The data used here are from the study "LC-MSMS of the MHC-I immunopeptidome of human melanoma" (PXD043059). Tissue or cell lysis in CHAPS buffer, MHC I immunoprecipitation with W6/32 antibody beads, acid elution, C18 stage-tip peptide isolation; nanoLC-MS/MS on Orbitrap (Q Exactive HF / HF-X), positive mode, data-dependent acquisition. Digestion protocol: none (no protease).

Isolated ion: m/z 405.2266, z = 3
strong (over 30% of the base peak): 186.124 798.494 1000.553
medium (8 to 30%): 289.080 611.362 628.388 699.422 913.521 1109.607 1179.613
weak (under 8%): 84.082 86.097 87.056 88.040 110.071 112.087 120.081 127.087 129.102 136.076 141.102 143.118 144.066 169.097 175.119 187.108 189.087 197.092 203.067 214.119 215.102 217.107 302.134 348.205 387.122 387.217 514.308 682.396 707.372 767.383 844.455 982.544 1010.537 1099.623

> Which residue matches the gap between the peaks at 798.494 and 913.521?
The residue matching the gap of 115.027 is aspartate (D), residue mass 115.027.

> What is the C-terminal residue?
Arginine, i.e. R.

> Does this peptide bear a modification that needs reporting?
No.

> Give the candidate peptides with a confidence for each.
NVSDVAPIRSR
Confidence: 99%
Other contenders: none in contention

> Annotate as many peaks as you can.
86.097 imm. L/I
87.056 a1
88.040 imm. D
112.087 imm. R-NH3
141.102 internal AP-CO
169.097 internal AP
175.119 y1
186.124 a2
187.108 internal VS
197.092 b2-NH3
203.067 internal SD
214.119 b2
215.102 internal DV
302.134 internal VSD
514.308 y4-NH3
611.362 y5-NH3
628.388 y5
682.396 y6-NH3
699.422 y6
798.494 y7
913.521 y8
982.544 y9-H2O
1000.553 y9
1099.623 y10

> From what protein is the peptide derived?
Gamma-tubulin complex component 6 (TUBGCP6, Q96RT7), residues 1228 to 1238.